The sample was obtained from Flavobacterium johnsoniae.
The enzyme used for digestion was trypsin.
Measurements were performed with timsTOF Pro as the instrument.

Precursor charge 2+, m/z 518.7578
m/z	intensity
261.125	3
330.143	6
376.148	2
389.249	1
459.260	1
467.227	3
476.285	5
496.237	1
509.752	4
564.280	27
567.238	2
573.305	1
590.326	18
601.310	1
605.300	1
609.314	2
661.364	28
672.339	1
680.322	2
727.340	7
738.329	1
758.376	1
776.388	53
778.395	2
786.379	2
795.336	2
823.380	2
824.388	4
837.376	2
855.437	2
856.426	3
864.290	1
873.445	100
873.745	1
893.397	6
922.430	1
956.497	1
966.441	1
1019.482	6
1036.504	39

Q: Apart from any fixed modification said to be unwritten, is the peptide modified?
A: Negative.

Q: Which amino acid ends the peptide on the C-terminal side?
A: R, that is, arginine.

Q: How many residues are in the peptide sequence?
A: It has 9 residues.

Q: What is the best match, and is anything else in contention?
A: YPDANSTLR (confident, 99%)

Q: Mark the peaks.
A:
261.125: b2
376.148: b3
389.249: y3
459.260: y4-NH3
476.285: y4
509.752: parent-H2O++
573.305: y5-NH3
590.326: y5
661.364: y6
758.376: y7-H2O
776.388: y7
855.437: y8-H2O
856.426: y8-NH3
873.445: y8
1036.504: parent

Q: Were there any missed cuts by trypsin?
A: Zero.

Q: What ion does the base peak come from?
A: Ion y8 is the peak at m/z 873.445: the last 8 residues (PDANSTLR), charge 1+.

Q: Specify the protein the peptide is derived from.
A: Dipeptidyl-peptidase (SAMN05444388_103407, A0A1M5LBB3), residues 562 to 570; it is shared, with other genes numbering 1.